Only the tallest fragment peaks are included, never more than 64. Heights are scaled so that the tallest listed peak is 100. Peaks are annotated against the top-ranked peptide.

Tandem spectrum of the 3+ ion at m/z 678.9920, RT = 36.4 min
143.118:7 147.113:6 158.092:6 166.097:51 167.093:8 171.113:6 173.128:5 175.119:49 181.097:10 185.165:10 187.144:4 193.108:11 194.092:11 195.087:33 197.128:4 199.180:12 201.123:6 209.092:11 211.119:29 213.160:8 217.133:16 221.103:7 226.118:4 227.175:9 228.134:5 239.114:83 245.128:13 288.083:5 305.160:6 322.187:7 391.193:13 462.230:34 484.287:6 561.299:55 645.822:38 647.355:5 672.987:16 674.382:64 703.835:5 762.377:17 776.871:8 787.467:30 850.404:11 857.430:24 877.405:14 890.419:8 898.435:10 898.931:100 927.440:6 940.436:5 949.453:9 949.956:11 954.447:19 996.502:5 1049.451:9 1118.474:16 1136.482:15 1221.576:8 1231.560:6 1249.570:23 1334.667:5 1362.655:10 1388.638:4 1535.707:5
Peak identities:
y1 +R	175.119
y2 +F	322.187
y6	857.430
y9++ +NYR	645.822
y11++ +FN[+0.9840]	776.871
y12++ +F	850.404
y13++ +P	898.931
y14++ +T	949.453
b2 +HT	239.114
y1-NH3	158.092
y2-NH3	305.160
y7-NH3	996.502
y10-NH3	1388.638
y11-NH3	1535.707
y13-NH3++	890.419
b2-H2O	221.103
a2	211.119
prec-H2O+++	672.987
y14++ M+1	949.956
First choice: HTPFFN[+0.9840]NYRPQFYFR (confidence 98%)
Elemental formula: C99H127N25O23
Monoisotopic mass: 2033.9537 Da
Error: +0.2 ppm
Matched intensity: 40%
Backbone bonds with an ion: 8 of 14
Source protein: Elongation factor Tu (tuf, C7GG86)
Taxon: Roseburia intestinalis

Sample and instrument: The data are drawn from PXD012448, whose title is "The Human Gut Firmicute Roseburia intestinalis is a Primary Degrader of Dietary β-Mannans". Organism of origin: Roseburia intestinalis L1-82. Sample conditions: strain: L1-82; genome: PRJNA30005; medium: YCFA with 0.5% glucose; time: mid-exponential phase. The digest was prepared with trypsin. Measured on Q Exactive (HCD).